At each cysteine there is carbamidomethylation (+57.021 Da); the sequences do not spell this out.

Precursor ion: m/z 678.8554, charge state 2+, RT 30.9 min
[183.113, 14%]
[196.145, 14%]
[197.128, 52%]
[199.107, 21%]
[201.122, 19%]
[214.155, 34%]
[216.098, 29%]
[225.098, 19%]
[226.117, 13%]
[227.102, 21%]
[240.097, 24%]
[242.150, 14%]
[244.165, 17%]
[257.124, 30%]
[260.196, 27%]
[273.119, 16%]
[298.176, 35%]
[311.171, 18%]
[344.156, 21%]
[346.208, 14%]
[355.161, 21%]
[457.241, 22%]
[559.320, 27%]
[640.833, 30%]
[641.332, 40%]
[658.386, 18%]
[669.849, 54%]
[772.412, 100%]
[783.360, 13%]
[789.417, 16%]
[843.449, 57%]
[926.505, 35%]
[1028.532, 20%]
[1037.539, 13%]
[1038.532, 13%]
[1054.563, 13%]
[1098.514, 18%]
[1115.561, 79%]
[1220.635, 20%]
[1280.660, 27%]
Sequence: QLSGQAPLQQMR
Estimated confidence: 0.90
Lower-ranked matches: n/a
Mods: none
Calculated mass: 1355.6980 Da
Precursor mass error: -1.3 ppm
Share of listed intensity explained: 41%
Bonds covered: 4 of 11
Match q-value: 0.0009
Species: Chaetomium thermophilum
Precursor neutral mass: 1355.696 Da
Identified fragments: a2 214.155 | b2 242.150 | internal-GQA 257.124 | internal-SGQ 273.119 | b3-H2O 311.171 | internal-SGQA 344.156 | prec-H2O 2+ 669.849 | y6 772.412 | y7 843.449 | y9 1028.532 | y10 1115.561

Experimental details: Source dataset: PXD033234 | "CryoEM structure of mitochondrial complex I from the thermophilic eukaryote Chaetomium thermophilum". The sample was taken from Thermochaetoides thermophila. Conditions of this sample: material: purified mitochondrial complex I. Protease used: trypsin. Peptides were fragmented with HCD and the spectra were recorded on Orbitrap Fusion Lumos.